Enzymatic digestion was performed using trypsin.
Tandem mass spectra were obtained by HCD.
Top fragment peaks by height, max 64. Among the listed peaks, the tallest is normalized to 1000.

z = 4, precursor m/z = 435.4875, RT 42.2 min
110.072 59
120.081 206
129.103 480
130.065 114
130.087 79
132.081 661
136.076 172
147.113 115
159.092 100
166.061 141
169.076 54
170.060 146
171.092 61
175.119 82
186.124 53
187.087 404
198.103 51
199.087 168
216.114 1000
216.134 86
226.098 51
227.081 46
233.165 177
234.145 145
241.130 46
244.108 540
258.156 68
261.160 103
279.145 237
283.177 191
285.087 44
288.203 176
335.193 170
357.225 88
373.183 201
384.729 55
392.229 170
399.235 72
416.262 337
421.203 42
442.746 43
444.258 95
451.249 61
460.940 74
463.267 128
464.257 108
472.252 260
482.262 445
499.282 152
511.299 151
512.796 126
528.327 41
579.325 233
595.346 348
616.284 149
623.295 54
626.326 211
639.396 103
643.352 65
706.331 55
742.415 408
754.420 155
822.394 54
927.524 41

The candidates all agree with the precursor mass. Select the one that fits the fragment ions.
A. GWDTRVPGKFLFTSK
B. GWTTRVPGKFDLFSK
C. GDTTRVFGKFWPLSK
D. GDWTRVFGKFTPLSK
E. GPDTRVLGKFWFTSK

A, i.e. GWDTRVPGKFLFTSK. Count of matched b and y ions: 12 for A, 5 for B, 2 for C, 5 for D and 6 for E.

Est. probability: 0.99
Peak identities:
imm F: 120.081
y1-H2O: 129.103
y1-NH3: 130.087
y1: 147.113
internal GK: 186.124
a2: 216.114
y2-H2O: 216.134
b2-H2O: 226.098
internal FL-CO: 233.165
y2: 234.145
b2: 244.108
internal TR: 258.156
internal FL: 261.160
internal PGK: 283.177
y3: 335.193
internal TRV: 357.225
internal DTR: 373.183
y12+++: 460.940
internal DTRV: 472.252
y4: 482.262
y13+++: 499.282
y9++: 512.796
y5: 595.346
b5: 616.284
y6: 742.415
y8: 927.524